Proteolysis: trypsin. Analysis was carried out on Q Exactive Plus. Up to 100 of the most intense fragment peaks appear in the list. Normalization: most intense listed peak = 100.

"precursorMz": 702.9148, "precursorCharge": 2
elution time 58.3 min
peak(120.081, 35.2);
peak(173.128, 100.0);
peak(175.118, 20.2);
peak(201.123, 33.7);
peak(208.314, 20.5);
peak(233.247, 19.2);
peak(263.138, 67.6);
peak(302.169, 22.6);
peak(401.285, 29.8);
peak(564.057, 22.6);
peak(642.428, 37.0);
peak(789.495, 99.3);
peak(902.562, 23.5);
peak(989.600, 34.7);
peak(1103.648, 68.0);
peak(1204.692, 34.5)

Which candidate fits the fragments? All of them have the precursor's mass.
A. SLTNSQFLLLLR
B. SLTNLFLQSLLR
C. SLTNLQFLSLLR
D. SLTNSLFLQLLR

Answer: D

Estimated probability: 99%
Peaks accounted for: 120.08: Imm-F, 173.13: a2+, 175.12: y1+, 201.12: b2+, 302.17: b3+, 401.29: y3+, 642.43: y5+, 789.50: y6+, 902.56: y7+, 989.60: y8+, 1103.65: y9+, 1204.69: y10+